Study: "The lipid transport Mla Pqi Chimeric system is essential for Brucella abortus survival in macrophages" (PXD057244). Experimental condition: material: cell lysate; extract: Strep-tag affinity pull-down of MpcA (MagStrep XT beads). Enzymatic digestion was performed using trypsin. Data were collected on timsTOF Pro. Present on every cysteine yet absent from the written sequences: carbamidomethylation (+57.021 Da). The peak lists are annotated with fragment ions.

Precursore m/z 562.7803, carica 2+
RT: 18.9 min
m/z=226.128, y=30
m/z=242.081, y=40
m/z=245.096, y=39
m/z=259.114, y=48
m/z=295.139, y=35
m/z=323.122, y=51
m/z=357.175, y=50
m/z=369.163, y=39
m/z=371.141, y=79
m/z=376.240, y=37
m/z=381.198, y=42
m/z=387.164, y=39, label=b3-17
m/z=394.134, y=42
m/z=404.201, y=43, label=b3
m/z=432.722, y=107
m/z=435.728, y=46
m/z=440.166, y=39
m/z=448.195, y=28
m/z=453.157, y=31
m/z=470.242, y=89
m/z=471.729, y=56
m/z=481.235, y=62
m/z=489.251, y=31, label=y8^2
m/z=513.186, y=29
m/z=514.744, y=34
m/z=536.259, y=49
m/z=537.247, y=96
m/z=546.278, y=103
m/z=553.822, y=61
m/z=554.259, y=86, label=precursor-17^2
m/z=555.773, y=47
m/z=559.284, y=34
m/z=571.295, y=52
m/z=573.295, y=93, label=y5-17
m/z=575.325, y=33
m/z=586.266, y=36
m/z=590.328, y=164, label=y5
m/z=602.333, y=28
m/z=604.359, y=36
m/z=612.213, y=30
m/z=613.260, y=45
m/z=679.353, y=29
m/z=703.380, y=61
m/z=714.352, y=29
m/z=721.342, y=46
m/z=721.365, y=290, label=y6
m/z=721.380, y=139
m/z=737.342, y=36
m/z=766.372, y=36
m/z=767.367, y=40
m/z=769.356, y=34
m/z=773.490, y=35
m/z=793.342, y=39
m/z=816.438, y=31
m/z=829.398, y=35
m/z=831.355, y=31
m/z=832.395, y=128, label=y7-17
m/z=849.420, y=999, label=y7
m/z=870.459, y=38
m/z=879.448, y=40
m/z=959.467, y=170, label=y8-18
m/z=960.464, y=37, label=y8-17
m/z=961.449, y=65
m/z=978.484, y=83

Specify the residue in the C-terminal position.
Arginine, R.

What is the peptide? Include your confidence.
FQQMNTISR
Posterior probability: 0.99

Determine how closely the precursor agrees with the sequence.
Theoretical m/z 562.7795; mass error +1.4 ppm.

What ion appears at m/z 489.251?
You are looking at y8^2 at m/z 489.251, which corresponds to the last 8 residues (QQMNTISR), charge 2+.

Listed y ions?
y5, y6, y7 and y8.